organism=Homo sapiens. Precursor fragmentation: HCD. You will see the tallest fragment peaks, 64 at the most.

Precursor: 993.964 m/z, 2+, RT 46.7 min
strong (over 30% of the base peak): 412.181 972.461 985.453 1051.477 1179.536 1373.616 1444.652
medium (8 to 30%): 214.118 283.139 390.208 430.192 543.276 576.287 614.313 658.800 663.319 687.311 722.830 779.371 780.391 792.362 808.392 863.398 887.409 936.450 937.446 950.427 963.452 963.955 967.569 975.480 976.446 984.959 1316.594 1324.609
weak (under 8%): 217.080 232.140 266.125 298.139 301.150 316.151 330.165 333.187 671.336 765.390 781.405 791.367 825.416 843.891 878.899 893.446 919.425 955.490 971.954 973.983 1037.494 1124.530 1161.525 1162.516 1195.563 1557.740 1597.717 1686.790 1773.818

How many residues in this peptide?
19 residues long.

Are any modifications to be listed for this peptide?
Yes. What should be reported: carbamylation on the N-terminus.

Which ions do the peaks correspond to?
232.140 → y2 +GR
333.187 → y3 +T
390.208 → y4 +G
576.287 → y5 +W
663.319 → y6 +S
792.362 → y7 +E
863.398 → y8 +A
950.427 → y9 +S
1051.477 → y10 +T
1179.536 → y11 +Q
1316.594 → y12 +H
658.800 → y12^2
1373.616 → y13 +G
687.311 → y13^2
1444.652 → y14 +A
722.830 → y14^2
1557.740 → y15 +L
779.371 → y15^2
1686.790 → y16 +E
843.891 → y16^2
1773.818 → y17 +S
887.409 → y17^2
214.118 → b2 +[Carbamyl]-AV
301.150 → b3 +S
430.192 → b4 +E
543.276 → b5 +L
614.313 → b6 +A
671.336 → b7 +G
808.392 → b8 +H
936.450 → b9 +Q
1037.494 → b10 +T
1124.530 → b11 +S
1195.563 → b12 +A
1324.609 → b13 +E
1597.717 → b15 +SW
1161.525 → y11-H2O
1162.516 → y11-NH3
878.899 → y17-NH3^2
283.139 → b3-H2O
412.181 → b4-H2O
919.425 → b9-NH3
984.959 → parent-H2O^2
985.453 → parent-NH3^2
217.080 → internal-SE
266.125 → internal-HQ
298.139 → internal-VSE-H2O
316.151 → internal-VSE
330.165 → internal-SEL

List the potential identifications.
[Carbamyl]-AVSELAGHQTSAESWGTGR
Est. probability: 0.99

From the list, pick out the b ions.
b2, b3, b4, b5, b6, b7, b8, b9, b10, b11, b12, b13 and b15.

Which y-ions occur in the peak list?
y2, y3, y4, y5, y6, y7, y8, y9, y10, y11, y12, y13, y14, y15, y16 and y17.